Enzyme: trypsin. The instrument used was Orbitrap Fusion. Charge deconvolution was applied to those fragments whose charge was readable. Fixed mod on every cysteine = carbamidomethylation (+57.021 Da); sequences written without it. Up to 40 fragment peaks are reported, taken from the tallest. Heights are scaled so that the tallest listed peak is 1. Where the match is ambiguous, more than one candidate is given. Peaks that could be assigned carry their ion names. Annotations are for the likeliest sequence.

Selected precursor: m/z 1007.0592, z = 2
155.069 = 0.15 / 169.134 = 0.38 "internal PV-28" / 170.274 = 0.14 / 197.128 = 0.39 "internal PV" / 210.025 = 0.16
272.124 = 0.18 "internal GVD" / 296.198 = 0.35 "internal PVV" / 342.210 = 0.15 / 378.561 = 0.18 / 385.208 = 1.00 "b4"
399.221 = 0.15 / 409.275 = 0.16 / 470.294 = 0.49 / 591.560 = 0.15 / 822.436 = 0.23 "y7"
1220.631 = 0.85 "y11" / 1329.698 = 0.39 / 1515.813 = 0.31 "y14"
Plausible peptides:
- LGVDIPVVPGIMPITNYSK (tentative, 60%)